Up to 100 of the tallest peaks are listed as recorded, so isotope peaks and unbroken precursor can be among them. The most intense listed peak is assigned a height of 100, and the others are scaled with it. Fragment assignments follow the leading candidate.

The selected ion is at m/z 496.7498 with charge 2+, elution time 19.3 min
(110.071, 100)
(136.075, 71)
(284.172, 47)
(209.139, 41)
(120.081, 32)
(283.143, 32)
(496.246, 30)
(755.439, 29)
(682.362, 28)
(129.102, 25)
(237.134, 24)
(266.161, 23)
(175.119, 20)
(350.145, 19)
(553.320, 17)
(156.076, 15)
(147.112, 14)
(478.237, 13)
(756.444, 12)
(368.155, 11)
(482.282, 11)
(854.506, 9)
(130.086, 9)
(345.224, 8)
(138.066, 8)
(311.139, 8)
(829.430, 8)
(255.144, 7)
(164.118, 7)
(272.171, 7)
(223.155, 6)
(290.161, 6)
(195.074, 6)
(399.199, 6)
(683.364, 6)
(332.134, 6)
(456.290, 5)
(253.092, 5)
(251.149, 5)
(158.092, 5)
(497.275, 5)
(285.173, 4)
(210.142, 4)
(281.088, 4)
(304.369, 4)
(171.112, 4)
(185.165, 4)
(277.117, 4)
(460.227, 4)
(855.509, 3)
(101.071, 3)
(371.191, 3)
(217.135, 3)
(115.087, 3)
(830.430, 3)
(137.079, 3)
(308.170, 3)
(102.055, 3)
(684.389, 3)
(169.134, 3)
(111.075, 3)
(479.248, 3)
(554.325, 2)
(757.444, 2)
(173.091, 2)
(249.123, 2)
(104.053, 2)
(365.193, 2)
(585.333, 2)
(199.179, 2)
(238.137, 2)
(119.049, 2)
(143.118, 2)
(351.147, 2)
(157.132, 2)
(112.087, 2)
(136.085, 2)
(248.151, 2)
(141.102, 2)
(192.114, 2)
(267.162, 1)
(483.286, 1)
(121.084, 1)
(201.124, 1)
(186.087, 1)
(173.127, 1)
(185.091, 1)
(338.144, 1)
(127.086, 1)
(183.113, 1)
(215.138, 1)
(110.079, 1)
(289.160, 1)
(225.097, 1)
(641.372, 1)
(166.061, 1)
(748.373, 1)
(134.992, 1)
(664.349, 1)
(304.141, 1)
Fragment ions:
- 175.119: y1 +R
- 345.224: y3 +GI
- 482.282: y4 +H
- 553.320: y5 +A
- 682.362: y6 +E
- 829.430: y7 +F
- 311.139: b2 +YF
- 158.092: y1-NH3
- 664.349: y6-H2O
- 283.143: a2
- 143.118: int. GI-CO
- 171.112: int. GI
- 249.123: int. FE-CO
- 277.117: int. FE
- 308.170: int. HGI
- 338.144: int. EAH
- 102.055: E immonium
- 110.071: H immonium
- 112.087: R-NH3 immonium
- 120.081: F immonium
- 136.075: Y immonium
- 111.075: H immonium isotope
- 121.084: F immonium isotope
- 137.079: Y immonium isotope
- 483.286: y4 isotope
- 554.325: y5 isotope
- 683.364: y6 isotope
- 830.430: y7 isotope
Candidate sequences: {"YFEAHGIR": "99%"}
Molecular formula: C46H65N13O12; Explained intensity: 44%; Backbone bonds with an ion: 6 of 7; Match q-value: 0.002; Protein: Rhodanese domain-containing protein (PCOR1329_LOCUS43293, A0ABN9TXI8); Location: 1480-1487; Precursor neutral mass: 991.485 Da

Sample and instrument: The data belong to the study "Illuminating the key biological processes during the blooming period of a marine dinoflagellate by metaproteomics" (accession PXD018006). Sample organism: Prorocentrum donghaiense. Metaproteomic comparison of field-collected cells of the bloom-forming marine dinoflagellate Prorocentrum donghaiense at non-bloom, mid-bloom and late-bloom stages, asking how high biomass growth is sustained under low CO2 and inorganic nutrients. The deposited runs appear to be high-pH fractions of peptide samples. For digestion, trypsin was used. The spectra come from Q Exactive HF, and fragmentation was by HCD.